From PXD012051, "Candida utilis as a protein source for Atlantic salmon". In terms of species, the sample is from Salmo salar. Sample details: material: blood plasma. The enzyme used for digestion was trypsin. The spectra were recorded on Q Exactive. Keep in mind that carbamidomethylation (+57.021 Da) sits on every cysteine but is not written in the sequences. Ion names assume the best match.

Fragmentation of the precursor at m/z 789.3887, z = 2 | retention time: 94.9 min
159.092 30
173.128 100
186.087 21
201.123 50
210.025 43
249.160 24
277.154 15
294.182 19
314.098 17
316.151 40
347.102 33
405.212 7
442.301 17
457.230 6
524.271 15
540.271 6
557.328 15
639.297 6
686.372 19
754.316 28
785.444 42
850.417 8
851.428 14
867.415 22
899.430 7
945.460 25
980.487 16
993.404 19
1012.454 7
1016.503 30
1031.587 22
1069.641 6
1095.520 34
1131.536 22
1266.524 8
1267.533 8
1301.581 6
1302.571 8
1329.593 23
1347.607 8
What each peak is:
| m/z | ion |
|---|---|
| 442.301 | b4 |
| 557.328 | b5 +D |
| 686.372 | b6 +E |
| 785.444 | b7 +V |
| 945.460 | b8 +C |
| 1016.503 | b9 +A |
| 1131.536 | b10 +D |
| 1347.607 | b12 +ES |
| 1329.593 | b12-18 |
| 316.151 | int. ESV |
| 347.102 | int. CAD |
| 457.230 | int. LVDE |
Leading candidate: KTLVDEVCADESVL
How sure: 99%
Chemical formula: C66H112N16O26S; Theoretical neutral mass: 1576.7654 Da; Error: -1.6 ppm; Share of listed intensity explained: 33%; Backbone bonds with an ion: 8 of 13; Precursor neutral mass: 1576.763 Da; Termini: one end was not made by the enzyme; Stretches of unproven order: K1-V4, E11-S12, V13-L14